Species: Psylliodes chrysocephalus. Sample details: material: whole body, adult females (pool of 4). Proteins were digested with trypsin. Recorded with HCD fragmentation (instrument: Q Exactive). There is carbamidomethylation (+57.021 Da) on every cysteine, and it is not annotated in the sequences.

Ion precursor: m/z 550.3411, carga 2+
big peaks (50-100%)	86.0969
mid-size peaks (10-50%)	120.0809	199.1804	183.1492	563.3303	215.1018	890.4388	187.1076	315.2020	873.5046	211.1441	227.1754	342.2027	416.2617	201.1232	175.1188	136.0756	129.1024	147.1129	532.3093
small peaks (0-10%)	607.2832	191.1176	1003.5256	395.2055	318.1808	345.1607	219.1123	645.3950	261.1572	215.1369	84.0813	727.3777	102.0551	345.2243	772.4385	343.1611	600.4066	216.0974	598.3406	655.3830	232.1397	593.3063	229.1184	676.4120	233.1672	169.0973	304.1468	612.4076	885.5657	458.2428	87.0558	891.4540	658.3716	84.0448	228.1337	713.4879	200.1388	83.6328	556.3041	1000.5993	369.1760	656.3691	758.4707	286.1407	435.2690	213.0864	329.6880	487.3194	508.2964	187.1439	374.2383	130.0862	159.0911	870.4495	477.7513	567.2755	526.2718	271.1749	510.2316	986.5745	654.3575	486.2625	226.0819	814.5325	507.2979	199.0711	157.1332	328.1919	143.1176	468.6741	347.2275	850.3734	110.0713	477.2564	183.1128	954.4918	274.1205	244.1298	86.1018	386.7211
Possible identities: {"VDATILLLNK": "99%"}
Modifications: none
Mass error: +2.5 ppm
Intensity explained: 28%
Backbone bonds with an ion: 9 of 9
Protein: RZ-type domain-containing protein (PSYICH_LOCUS4117, A0A9P0CQ42)
Location: 1909-1918
Organism: Psylliodes chrysocephalus
Neutral mass: 1098.668 Da
Residues whose order the peaks leave open: none
Assignments: 86.0969 = imm L/I, 215.1018 = b2, 187.1076 = a2, 129.1024 = y1-H2O, 147.1129 = y1, 261.1572 = y2, 84.0813 = imm K-NH3, 600.4066 = y5, 885.5657 = y8, 87.0558 = imm N, 713.4879 = y6, 1000.5993 = y9, 369.1760 = b4-H2O, 286.1407 = b3, 487.3194 = y4, 374.2383 = y3, 130.0862 = y1-NH3, 814.5325 = y7, 244.1298 = y2-NH3
Likely also present: KDIAQVTNTLFALGR/3 at m/z 549.65, with 175.1188 = y1, 232.1397 = y2, 345.2243 = y3, 416.2617 = y4, 556.3041 = b5, 563.3303 = y5, 676.4120 = y6